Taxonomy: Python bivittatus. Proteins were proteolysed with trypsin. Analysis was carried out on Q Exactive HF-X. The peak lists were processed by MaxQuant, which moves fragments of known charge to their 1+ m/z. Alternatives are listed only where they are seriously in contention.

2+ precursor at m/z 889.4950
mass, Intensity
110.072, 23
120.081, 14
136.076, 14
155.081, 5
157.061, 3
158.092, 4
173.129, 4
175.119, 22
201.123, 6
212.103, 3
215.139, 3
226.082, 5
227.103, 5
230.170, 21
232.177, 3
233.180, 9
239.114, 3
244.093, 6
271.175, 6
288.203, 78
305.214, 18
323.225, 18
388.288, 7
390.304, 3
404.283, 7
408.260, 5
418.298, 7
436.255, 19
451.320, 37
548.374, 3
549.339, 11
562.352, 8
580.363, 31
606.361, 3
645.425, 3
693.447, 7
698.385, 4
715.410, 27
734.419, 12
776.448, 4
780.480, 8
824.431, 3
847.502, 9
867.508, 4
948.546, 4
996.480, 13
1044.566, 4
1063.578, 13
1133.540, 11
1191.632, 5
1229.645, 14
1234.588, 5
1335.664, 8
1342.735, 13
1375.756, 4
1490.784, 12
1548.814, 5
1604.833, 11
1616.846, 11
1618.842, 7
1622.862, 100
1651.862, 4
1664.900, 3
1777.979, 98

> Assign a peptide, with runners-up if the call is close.
- (+304.21)-MLGQLTDQLADLR, secure, 99%

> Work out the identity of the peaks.
| m/z | ion |
|---|---|
| 175.119 | y1 |
| 288.203 | y2 |
| 715.410 | y6 |
| 1044.566 | y9 |
| 1229.645 | y11 |
| 1342.735 | y12 |
| 436.255 | b1 |
| 549.339 | b2 |
| 606.361 | b3 |
| 734.419 | b4 |
| 847.502 | b5 |
| 948.546 | b6 |
| 1063.578 | b7 |
| 1191.632 | b8 |
| 1375.756 | b10 |
| 1490.784 | b11 |
| 158.092 | y1-NH3 |
| 271.175 | y2-NH3 |
| 698.385 | y6-NH3 |
| 408.260 | a1 |
| 1777.979 | precursor |
| 305.214 | whole tag |

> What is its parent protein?
Vinculin (VCL, A0A9F2N7E9), residues 327 to 339.

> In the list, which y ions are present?
y1, y2, y6, y9, y11 and y12.